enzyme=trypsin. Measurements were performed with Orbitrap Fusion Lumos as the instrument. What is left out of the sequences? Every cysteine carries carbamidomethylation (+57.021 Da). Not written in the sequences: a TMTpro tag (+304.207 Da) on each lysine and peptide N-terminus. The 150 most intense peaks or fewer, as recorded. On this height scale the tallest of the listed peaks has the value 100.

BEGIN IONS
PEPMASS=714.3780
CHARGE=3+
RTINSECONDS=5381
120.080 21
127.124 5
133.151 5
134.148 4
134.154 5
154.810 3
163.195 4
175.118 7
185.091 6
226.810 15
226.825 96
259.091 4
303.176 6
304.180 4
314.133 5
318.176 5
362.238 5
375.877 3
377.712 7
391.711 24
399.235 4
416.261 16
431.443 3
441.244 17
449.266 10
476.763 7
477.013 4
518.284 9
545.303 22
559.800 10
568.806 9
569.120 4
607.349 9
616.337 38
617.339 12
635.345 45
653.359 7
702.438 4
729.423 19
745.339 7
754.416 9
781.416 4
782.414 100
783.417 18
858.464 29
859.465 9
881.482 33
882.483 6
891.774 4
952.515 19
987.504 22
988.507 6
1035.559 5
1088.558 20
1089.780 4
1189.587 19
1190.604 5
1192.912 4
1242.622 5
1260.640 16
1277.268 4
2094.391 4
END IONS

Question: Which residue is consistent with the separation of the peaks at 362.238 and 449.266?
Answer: Gap: 87.028 | Match: serine (S) | Residue mass: 87.032

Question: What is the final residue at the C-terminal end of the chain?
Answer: Arginine, symbol R.

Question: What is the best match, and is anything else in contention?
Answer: GSWFVATTEELAELQR, probability 99%

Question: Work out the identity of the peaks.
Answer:
175.118,y1
303.176,y2
416.261,y3
545.303,y4
616.337,y5
729.423,y6
858.464,y7
987.504,y8
1088.558,y9
1260.640,y11
362.238,b1
449.266,b2
635.345,b3
782.414,b4
881.482,b5
952.515,b6
399.235,y3-NH3
1242.622,y11-H2O
1035.559,b7-H2O
607.349,a3
754.416,a4
259.091,internal EE
120.080,immonium F
127.124,reporter
133.151,reporter
134.148,reporter
134.154,reporter
617.339,y5 iso1
783.417,b4 iso1
859.465,y7 iso1
882.483,b5 iso1
988.507,y8 iso1

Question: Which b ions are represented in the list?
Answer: b1, b2, b3, b4, b5 and b6.

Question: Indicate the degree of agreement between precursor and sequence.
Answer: From the calculated m/z, 714.3781, an error of -0.2 ppm follows.

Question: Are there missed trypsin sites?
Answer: No missed sites.

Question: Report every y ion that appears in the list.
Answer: y1, y2, y3, y4, y5, y6, y7, y8, y9 and y11.